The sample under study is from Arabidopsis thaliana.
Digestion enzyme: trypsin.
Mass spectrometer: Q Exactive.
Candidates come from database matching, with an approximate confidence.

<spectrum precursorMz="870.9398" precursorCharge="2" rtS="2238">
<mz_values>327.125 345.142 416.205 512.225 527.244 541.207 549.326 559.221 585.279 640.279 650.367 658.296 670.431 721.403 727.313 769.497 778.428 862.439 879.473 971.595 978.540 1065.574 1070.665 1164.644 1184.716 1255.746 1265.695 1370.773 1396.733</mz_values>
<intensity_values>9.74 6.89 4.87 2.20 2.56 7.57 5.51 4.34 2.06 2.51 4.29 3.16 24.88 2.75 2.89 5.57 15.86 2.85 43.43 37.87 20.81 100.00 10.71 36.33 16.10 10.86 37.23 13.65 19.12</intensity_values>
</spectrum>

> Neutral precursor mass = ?
Using (m/z − 1.00728) × 2, the mass is 1739.865 Da.

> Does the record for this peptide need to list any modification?
No reportable modification.

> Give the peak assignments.
b3: 345.14
b5-18: 559.22
y6: 650.37
b6-18: 658.30
y7: 721.40
y8: 778.43
y9-17: 862.44
y9: 879.47
y10: 978.54
y11: 1065.57
y12: 1164.64
y13: 1265.70
y14: 1396.73

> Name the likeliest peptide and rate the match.
1. ESQMTVSVTGATGFIGR (confidence 0.99)

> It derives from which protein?
Epimerase family protein SDR39U1 homolog, chloroplastic (GC1, Q9SJU9), residues 43 to 59 (other genes whose proteins hold it: 1).

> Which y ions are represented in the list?
y6, y7, y8, y9, y10, y11, y12, y13 and y14.

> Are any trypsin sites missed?
No.

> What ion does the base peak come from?
The ion y11 gives the peak at m/z 1065.574; it corresponds to the last 11 residues (SVTGATGFIGR), charge 1+.